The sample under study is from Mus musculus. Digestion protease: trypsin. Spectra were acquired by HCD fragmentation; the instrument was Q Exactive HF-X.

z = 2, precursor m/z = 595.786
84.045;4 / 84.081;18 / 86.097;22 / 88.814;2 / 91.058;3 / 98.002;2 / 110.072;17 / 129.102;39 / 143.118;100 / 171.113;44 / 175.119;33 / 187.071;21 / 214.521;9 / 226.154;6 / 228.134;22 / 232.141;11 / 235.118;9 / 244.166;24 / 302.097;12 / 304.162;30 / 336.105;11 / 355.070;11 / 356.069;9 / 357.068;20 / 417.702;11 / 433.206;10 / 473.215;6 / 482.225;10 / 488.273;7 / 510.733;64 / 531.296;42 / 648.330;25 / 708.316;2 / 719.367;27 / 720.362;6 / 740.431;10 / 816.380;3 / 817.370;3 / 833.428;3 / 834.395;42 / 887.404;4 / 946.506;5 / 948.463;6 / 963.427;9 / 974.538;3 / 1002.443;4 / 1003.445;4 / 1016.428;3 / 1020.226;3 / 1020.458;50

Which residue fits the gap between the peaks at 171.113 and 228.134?
It works out to 57.021, which fits glycine (G) (residue mass 57.021).

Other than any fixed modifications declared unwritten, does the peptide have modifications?
None.

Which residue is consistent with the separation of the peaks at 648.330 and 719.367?
The step is 71.037; alanine (A) has residue mass 71.037 and matches it.

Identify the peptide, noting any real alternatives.
- GLGEDASKEER (confident, 99%)

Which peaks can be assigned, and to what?
84.045 imm E-H2O, 84.081 imm K-NH3, 86.097 imm L/I, 143.118 a2, 171.113 b2, 175.119 y1, 187.071 internal GE, 228.134 b3, 302.097 internal GED, 304.162 y2, 417.702 y7++, 433.206 y3, 473.215 y8-H2O++, 482.225 y8++, 510.733 y9++, 648.330 y5, 719.367 y6, 816.380 y7-H2O, 817.370 y7-NH3, 834.395 y7, 887.404 b9, 1002.443 y9-H2O, 1003.445 y9-H2O 13C, 1020.458 y9
Looks chimeric with: KSPHPQSALPK, charge 2, m/z 595.34; its peaks: 244.166 y2, 740.431 y7, 833.428 b8, 946.506 b9, 974.538 y9